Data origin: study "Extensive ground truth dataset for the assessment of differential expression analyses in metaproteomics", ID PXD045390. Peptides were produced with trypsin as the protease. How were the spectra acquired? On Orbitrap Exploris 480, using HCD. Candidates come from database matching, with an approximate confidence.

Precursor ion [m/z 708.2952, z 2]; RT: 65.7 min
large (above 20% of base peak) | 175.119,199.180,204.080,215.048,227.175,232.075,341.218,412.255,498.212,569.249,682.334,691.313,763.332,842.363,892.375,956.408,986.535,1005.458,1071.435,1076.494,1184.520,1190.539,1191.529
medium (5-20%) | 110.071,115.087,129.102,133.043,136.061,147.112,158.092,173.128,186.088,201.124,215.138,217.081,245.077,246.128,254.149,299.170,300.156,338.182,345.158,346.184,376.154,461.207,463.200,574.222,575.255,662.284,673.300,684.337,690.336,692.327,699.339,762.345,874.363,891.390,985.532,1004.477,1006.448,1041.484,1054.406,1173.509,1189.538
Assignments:
mz,ion
133.043,Imm-C(cam)
158.092,y1-NH3
175.119,y1
204.080,a2
232.075,b2
338.182,y2
345.158,b3
498.212,y3
569.249,y4
682.334,y5
842.363,y6
956.408,y7
1054.406,y8-NH3
1071.435,y8
1184.520,y9
Proposed sequence: AC[Carbamidomethyl]IDNC[Carbamidomethyl]LAC[Carbamidomethyl]YR (0.99)
Calculated monoisotopic mass: 1414.5792 Da
Residues whose order the peaks leave open: A1-C2